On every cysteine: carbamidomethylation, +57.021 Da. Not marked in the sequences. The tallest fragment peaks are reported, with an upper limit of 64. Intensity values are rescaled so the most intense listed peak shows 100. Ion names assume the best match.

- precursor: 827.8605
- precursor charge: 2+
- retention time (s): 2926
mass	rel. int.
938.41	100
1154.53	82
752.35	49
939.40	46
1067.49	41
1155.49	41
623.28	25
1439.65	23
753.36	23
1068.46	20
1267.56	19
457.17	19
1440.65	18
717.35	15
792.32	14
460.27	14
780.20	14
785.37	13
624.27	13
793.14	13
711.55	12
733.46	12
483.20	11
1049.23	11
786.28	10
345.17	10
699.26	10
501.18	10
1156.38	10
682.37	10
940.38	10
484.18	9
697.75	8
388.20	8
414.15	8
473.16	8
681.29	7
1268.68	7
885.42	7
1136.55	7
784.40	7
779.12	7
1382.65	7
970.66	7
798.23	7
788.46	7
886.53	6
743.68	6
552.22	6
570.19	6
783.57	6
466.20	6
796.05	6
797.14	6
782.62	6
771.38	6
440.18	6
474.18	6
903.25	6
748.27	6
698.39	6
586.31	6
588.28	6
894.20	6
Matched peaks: y3 +VAR at 345.17 | y4 +D at 460.27 | y5 +Y at 623.28 | y6 +E at 752.35 | y8 +N[Deamidated]A at 938.41 | y9 +E at 1067.49 | y10 +S at 1154.53 | y11 +L at 1267.56 | y12 +D at 1382.65 | y13 +G at 1439.65 | y14++ +Q at 784.40 | b4 at 388.20 | b5 +L at 501.18 | b6 +S at 588.28 | b7 +E at 717.35 | b9 +N[Deamidated]A at 903.25 | y10-H2O at 1136.55 | y13-H2O++ at 711.55 | b5-H2O at 483.20 | b6-H2O at 570.19 | b7-H2O at 699.26 | b9-H2O at 885.42 | a5 at 473.16 | y5 isotope at 624.27 | y6 isotope at 753.36 | y8 isotope at 939.40 | y9 isotope at 1068.46 | y10 isotope at 1155.49 | y11 isotope at 1268.68 | y13 isotope at 1440.65
Match: SQGDLSEN[Deamidated]AEYDVAR
Match probability: 95%
Modifications: deamidation on N8; Monoisotopic mass: 1653.7118 Da; Intensity explained: 70%; Bond coverage: 11 of 14; Protein: Transcription elongation factor GreA (greA, Q5ZZL8); Order taken from the database: N8-A9, V13-R15

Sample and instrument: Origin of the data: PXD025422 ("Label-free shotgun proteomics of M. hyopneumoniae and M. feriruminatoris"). The study covers Mesomycoplasma hyopneumoniae 232 and Mycoplasma feriruminatoris. The enzyme used for digestion was trypsin. Precursors were fragmented using CID; instrument: LTQ Orbitrap Velos. Fragment tolerance: 0.5 m/z.